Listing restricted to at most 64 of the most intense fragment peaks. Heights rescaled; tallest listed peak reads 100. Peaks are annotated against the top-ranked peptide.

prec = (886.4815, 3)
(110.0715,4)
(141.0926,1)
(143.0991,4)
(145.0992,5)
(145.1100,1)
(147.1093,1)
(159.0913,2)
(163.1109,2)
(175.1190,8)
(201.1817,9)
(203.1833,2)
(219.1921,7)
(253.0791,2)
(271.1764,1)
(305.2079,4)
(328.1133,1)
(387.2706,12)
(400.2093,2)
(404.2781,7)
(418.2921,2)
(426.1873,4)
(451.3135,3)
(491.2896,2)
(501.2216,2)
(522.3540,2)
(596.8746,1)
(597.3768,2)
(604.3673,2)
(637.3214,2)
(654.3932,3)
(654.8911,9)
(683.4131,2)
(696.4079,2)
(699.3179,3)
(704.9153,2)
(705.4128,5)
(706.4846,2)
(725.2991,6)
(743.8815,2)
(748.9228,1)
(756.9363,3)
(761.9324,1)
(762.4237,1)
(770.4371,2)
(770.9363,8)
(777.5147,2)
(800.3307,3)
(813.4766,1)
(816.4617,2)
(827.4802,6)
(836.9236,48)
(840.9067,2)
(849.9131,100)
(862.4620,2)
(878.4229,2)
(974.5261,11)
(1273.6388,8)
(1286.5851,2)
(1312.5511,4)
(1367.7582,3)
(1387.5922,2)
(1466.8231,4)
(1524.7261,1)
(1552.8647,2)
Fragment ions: 705.4128 [a3], 110.0715 [imm(H)], 451.3135 [y1], 159.0913 [imm(W)], 862.4620 [b4], 522.3540 [y2], 777.5147 [y5], 491.2896 [b1], 706.4846 [y4], 604.3673 [b2]
Candidate sequences:
1. (+304.21)-WIEEPTSPDDVLGHAAIAK(+304.21) [90%]
PTMs: an iTRAQ 8-plex tag on the N-terminus and an iTRAQ 8-plex tag on K19
Calculated mass: 2656.4322 Da
Precursor mass error: -3.6 ppm
Intensity explained: 7%
Cleavages seen: 7 of 18
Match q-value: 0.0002
Protein: Mitochondrial enolase superfamily member 1 (C7M84_016593, A0A3R7PG56)
Protein positions: 291-309
Residues the ladder does not order: P5-H14, A16-I17

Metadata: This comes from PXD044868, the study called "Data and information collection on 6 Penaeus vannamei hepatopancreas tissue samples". The sample material stems from Penaeus vannamei. Conditions of this sample: material: hepatopancreas; treatment: white spot syndrome virus infection; time: 12 h post infection. The digestion used trypsin. The spectra were recorded on Q Exactive HF.